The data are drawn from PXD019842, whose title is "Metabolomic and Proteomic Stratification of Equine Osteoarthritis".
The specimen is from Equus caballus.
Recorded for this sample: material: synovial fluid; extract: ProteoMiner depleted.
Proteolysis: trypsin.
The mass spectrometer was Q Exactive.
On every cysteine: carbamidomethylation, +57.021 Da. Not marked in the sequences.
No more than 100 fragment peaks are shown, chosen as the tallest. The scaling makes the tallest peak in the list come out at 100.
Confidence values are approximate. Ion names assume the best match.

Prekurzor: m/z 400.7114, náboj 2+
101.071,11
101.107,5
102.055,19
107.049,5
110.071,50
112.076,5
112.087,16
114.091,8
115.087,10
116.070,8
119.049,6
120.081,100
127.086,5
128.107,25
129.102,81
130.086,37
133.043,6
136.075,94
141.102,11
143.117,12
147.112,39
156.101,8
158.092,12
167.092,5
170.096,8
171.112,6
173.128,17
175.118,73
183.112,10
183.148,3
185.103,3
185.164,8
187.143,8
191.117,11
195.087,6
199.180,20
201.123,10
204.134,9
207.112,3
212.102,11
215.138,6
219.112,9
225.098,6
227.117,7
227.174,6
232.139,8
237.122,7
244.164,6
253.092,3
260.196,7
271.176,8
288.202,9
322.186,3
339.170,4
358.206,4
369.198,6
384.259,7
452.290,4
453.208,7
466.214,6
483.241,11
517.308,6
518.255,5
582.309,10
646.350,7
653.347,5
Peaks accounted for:
mz,ion
175.118,y1 +R
232.139,y2 +G
369.198,y3 +H
483.241,y4 +N
582.309,y5 +V
653.347,y6 +A
219.112,b2 +FA
158.092,y1-NH3
466.214,y4-NH3
191.117,a2
110.071,immonium H
112.087,immonium R-NH3
120.081,immonium F
Interpretation: FAVNHGR (high)
Modified residues: none; Elemental formula: C35H53N13O9; Precursor mass error: -0.8 ppm; Backbone bonds with an ion: 6 of 6; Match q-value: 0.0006; Protein: Fibronectin (FN1, Q28377); Location: 978-984; Neutral mass: 799.408 Da; Specificity: one end was not made by the enzyme; Stretches of unproven order: none